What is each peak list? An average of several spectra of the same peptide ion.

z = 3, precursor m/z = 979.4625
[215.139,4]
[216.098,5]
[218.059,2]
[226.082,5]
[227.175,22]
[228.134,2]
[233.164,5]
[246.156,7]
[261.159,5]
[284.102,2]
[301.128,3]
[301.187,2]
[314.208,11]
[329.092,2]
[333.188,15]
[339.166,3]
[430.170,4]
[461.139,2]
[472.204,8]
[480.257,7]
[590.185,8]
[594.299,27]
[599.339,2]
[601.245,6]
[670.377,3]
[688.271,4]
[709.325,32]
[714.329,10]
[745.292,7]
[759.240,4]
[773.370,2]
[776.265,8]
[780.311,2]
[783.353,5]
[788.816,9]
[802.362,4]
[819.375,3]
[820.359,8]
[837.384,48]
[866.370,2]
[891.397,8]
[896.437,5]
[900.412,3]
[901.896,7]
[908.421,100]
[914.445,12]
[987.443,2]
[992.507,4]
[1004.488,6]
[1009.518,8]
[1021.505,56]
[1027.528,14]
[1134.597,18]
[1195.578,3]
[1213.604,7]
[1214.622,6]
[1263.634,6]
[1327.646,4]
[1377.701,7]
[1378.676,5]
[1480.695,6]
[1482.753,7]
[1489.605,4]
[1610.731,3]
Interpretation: LLSPSTADEIWNECNELLAQDNFSAR (0.99)
Formula: C126H194N34O45S | Share of listed intensity explained: 76% | Bond coverage: 19 of 25 | Protein match: Uronate isomerase (uxaC, P0A8G3) | Taxon: Escherichia coli | Residues the ladder does not order: P4-T6, D8-E9, C14-N15, A25-R26
What each peak is: 218.059 [internal CN]; 227.175 [b2]; 246.156 [y2]; 301.128 [internal WN]; 314.208 [b3]; 333.188 [y3]; 430.170 [internal WNE]; 461.139 [internal NECN]; 472.204 [internal PSTAD]; 480.257 [y4]; 594.299 [y5]; 599.339 [b6]; 601.245 [internal PSTADE]; 670.377 [b7]; 709.325 [y6]; 819.375 [y7-H2O]; 820.359 [y7-NH3]; 837.384 [y7]; 891.397 [y8-NH3]; 896.437 [b9-H2O]; 908.421 [y8]; 914.445 [b9]; 1004.488 [y9-NH3]; 1009.518 [b10-H2O]; 1021.505 [y9]; 1027.528 [b10]; 1134.597 [y10]; 1213.604 [b11]; 1214.622 [b11 13C]; 1263.634 [y11]; 1327.646 [b12]; 1480.695 [y13]

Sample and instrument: Sample source (organism): Escherichia coli. Fragmentation by HCD.